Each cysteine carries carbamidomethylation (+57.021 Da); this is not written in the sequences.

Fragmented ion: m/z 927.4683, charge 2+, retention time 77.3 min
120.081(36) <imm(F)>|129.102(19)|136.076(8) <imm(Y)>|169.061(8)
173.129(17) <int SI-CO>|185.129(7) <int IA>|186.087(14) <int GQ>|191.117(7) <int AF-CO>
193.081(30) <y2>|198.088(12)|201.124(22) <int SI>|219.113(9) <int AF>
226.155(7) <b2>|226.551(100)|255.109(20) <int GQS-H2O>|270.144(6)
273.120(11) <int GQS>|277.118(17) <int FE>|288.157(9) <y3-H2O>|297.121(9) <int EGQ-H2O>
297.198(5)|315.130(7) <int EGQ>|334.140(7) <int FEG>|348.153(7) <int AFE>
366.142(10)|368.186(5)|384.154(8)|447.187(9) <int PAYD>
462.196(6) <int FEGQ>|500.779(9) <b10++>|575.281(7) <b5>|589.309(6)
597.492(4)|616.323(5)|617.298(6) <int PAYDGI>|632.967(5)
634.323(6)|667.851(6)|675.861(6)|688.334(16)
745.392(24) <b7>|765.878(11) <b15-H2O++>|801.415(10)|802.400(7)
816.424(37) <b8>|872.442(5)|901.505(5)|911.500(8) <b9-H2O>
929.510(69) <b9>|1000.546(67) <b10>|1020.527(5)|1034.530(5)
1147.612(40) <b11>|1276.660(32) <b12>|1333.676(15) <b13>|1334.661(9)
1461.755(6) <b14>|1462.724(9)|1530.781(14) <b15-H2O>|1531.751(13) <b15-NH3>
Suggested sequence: KPAYDGIAIAFEGQSISS
Match confidence: 99%
Elemental formula: C83H128N20O28
Backbone bonds with an ion: 11 of 17
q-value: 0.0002

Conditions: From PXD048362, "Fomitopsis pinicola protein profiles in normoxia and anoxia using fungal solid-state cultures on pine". Sample organism: Fomitopsis pinicola. The proteins had been digested by trypsin. Which instrument? Orbitrap Exploris 480.